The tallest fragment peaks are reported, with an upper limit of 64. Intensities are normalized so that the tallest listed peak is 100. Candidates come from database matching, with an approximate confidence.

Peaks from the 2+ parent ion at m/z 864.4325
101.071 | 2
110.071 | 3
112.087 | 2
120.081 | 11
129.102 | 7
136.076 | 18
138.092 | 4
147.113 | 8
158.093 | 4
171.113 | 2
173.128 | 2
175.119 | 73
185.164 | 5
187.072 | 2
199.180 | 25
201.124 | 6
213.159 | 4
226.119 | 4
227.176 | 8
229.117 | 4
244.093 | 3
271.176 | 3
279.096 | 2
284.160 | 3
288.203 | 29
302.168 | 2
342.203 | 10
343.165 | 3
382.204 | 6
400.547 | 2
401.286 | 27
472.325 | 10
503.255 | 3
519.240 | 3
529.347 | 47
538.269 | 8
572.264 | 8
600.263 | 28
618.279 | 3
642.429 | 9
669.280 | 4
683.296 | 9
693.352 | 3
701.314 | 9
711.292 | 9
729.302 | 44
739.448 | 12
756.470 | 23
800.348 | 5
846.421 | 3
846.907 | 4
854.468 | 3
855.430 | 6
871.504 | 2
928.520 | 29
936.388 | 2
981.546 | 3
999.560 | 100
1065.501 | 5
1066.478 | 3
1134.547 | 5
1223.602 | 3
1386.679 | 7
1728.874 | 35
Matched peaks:
175.119: y1 +R
288.203: y2 +L
401.286: y3 +L
472.325: y4 +A
529.347: y5 +G
642.429: y6 +I
756.470: y7 +N
871.504: y8 +D
928.520: y9 +G
999.560: y10 +A
1223.602: y12 +AE[Cation:Al]
1386.679: y13 +Y
227.176: b2 +LL
342.203: b3 +D
729.302: b6 +YAE[Cation:Al]
800.348: b7 +A
158.093: y1-NH3
271.176: y2-NH3
739.448: y7-NH3
854.468: y8-NH3
981.546: y10-H2O
1134.547: y11-H2O
711.292: b6-H2O
199.180: a2
701.314: a6
855.430: p-H2O^2
171.113: IG internal
201.124: LD-CO internal
229.117: LD internal
244.093: AGD internal
279.096: DY internal
112.087: imm(R-NH3)
136.076: imm(Y)
Candidate: LLDYAEAGDNIGALLR and an aluminium ion in place of three protons (+23.958 Da), position not fixed by the fragments [0.90]
Taxon: Bacillus subtilis

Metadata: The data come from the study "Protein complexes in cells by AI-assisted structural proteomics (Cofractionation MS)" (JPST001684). Sample organism: Bacillus subtilis subsp. subtilis str. 168. The study maps protein–protein interactions in Bacillus subtilis by combining in-cell crosslinking MS, co-fractionation MS and AlphaFold-Multimer structure prediction. In this co-fractionation dataset, lysates of cells crosslinked in vivo with DSSO and of untreated cells (three replicates each) were separated by size exclusion chromatography and fractions analysed by label-free LC-MS/MS to compare co-elution profiles. Sample conditions: strain: 168. The peptides come from proteins digested with trypsin. Mass spectrometer: Q Exactive.